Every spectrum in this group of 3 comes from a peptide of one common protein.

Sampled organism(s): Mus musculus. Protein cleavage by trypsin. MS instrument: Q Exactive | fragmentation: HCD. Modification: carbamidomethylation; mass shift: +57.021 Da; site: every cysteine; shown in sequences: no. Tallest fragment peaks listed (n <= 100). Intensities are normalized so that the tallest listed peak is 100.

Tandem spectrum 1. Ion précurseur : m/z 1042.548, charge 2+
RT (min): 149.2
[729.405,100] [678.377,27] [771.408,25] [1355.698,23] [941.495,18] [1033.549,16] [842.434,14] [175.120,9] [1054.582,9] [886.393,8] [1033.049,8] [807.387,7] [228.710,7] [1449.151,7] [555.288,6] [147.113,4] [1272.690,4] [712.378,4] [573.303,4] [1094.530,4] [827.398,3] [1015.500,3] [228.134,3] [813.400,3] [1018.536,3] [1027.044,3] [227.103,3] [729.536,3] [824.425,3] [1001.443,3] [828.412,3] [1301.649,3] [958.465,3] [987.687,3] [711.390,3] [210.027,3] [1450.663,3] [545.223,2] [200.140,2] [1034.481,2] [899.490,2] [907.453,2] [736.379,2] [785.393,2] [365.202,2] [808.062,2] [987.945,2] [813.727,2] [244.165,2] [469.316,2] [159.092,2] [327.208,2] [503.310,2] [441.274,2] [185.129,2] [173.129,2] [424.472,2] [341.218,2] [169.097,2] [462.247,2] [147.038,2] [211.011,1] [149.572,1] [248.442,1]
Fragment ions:
y1	175.12
y4	503.31
y6	729.41
y11++	678.38
y13++	771.41
b2	185.13
b4	341.22
b9	842.43
b10	941.50
b11	1054.58
b13	1355.70
y6-H2O	711.39
y6-NH3	712.38
y7-NH3	827.40
b9-H2O	824.43
precursor-H2O++	1033.55
int. PE	227.10
int. AVG	228.13
int. DIVI	441.27
int. PEATR	555.29
Imm-W	159.09
Candidates, best first:
- IAVGSDADIVIWDPEATRR, 99%

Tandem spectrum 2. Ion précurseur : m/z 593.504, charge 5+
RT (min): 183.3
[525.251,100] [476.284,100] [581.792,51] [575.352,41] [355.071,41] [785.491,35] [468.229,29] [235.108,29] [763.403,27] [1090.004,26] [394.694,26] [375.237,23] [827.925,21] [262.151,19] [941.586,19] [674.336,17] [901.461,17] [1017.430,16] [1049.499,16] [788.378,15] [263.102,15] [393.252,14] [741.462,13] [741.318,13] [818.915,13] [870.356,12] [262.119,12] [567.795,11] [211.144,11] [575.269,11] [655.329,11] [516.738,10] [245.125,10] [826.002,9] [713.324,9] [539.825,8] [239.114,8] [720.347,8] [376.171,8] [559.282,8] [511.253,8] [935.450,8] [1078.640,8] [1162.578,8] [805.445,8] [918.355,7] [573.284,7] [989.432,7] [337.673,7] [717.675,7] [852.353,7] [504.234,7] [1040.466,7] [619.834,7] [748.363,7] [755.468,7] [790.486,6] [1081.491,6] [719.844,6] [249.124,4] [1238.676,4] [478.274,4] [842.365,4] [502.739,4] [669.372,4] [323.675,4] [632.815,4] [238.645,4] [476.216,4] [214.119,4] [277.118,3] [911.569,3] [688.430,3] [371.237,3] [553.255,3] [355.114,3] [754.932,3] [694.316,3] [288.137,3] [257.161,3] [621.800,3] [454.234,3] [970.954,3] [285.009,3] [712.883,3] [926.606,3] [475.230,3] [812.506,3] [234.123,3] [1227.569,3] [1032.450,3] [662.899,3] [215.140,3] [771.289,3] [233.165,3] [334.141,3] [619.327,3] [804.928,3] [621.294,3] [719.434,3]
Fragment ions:
y2	262.15
y3	375.24
y4	476.28
y4++	238.65
y5	575.35
y6	688.43
y7	785.49
y7++	393.25
y9	941.59
y10	1078.64
y10++	539.83
y11	1238.68
y11++	619.83
y12++	669.37
y14++	763.40
y15++	827.93
y16++	901.46
b2	239.11
b3	376.17
b4	504.23
b5	575.27
b5++	288.14
b6	674.34
b6++	337.67
b7	788.38
b7++	394.69
b8	935.45
b8++	468.23
b9	1049.50
b9++	525.25
b10	1162.58
b10++	581.79
b11++	655.33
b12++	719.84
b13++	748.36
b18++	1040.47
b19++	1090.00
y2-NH3	245.13
y15-H2O++	818.92
b9-NH3++	516.74
b10-NH3++	573.28
b19-NH3++	1081.49
int. PL	211.14
int. VN	214.12
int. TI	215.14
int. NF-CO	234.12
int. FE-CO	249.12
int. NF	262.12
int. FE	277.12
int. FEG	334.14
int. VNFN	475.23
b12++ 13C	720.35
Candidates, best first:
- THHQAVNFNIFEGMVCHGVPLVTISR, 99%

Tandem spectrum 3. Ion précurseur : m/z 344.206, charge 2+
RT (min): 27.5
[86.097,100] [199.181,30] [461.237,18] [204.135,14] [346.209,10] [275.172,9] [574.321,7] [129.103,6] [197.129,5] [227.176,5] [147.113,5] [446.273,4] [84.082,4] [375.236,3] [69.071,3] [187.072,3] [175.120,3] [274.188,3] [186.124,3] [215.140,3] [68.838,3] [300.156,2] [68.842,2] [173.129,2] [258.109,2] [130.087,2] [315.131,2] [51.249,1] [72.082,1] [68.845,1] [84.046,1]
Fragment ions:
y1	147.11
y2	204.14
y3	275.17
y4	346.21
y5	461.24
y6	574.32
b2	227.18
y1-H2O	129.10
y1-NH3	130.09
y2-H2O	186.12
a2	199.18
int. DA	187.07
int. DAA	258.11
int. LDA	300.16
int. DAAG	315.13
Imm-K-NH3	84.08
Imm-L/I	86.10
Candidates, best first:
- ILDAAGK, 99%

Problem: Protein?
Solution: Dihydropyrimidinase (Dpys, Q9EQF5).

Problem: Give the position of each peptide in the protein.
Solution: ILDAAGK (51-57), IAVGSDADIVIWDPEATRR (395-413), THHQAVNFNIFEGMVCHGVPLVTISR (418-443).

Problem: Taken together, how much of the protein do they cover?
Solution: In residues: 52 of 519, or 10%.